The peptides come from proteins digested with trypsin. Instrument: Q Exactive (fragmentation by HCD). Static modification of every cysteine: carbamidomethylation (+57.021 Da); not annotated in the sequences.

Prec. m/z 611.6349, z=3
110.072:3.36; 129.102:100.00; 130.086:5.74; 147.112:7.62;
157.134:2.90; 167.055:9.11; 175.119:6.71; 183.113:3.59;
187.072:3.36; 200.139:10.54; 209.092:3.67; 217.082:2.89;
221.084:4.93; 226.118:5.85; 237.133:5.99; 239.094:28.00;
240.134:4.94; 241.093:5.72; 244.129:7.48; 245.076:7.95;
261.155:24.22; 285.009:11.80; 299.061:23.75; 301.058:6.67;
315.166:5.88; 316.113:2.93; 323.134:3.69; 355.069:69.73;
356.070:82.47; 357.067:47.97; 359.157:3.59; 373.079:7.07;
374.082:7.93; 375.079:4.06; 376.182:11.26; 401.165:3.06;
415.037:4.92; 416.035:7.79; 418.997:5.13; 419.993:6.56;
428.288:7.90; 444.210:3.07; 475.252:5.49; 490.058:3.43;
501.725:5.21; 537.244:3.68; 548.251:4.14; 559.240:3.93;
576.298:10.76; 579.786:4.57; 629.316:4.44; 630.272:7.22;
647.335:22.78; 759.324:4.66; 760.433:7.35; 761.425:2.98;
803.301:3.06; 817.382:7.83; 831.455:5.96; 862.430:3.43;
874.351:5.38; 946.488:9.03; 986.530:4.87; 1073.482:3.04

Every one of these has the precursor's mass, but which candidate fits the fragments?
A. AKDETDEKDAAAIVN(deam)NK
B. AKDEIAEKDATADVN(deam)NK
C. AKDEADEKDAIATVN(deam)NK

Candidate C: AKDEADEKDAIATVN(deam)NK. b and y ions matched in the spectrum: 8 for A, 8 for B and 17 for C.

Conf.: 98%
Interpreted peaks: y1-H2O = 129.102; y1-NH3 = 130.086; y1 = 147.112; b2-NH3 = 183.113; b2 = 200.139; y2-NH3 = 244.129; y2 = 261.155; b3 = 315.166; DEA internal = 316.113; y3-NH3 = 359.157; y3 = 376.182; b4 = 444.210; y4 = 475.252; b9^2+ = 501.725; b10^2+ = 537.244; y5 = 576.298; y6-H2O = 629.316; b6 = 630.272; y6 = 647.335; b7 = 759.324; y15^2+ = 817.382; y8 = 831.455; y9 = 946.488; b10 = 1073.482